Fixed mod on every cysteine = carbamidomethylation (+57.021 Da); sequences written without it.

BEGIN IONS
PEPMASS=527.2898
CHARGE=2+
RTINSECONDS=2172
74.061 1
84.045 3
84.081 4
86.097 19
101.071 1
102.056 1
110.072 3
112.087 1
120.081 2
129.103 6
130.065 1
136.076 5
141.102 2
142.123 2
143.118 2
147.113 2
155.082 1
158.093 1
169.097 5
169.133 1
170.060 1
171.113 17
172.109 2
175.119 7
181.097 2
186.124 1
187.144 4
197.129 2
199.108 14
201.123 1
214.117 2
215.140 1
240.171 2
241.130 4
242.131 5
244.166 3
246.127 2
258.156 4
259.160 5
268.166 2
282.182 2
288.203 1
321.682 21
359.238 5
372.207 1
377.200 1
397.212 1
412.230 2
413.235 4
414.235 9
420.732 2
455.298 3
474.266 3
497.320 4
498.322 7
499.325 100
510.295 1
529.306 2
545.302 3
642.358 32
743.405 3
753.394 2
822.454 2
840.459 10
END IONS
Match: GGVPTPADALR [near certain]
PTMs: none | Chemical formula: C45H76N14O15 | Theoretical neutral mass: 1052.5615 Da | Share of listed intensity explained: 31% | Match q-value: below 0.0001 | Measured neutral mass: 1052.565 Da | Stretches of unproven order: G1-V3
Matched peaks: 74.061 [T immonium] | 86.097 [L/I immonium] | 112.087 [R-NH3 immonium] | 158.093 [y1-NH3] | 175.119 [y1] | 186.124 [a3] | 214.117 [b3] | 288.203 [y2] | 321.682 [y6++] | 359.238 [y3] | 372.207 [y7++] | 420.732 [y8++] | 474.266 [y4] | 545.302 [y5] | 642.358 [y6] | 743.405 [y7] | 822.454 [y8-H2O] | 840.459 [y8]

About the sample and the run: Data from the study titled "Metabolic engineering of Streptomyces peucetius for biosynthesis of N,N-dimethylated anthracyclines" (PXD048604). Sample: Streptomyces peucetius subsp. caesius. Digest: trypsin. Which instrument and fragmentation? Q Exactive HF and HCD.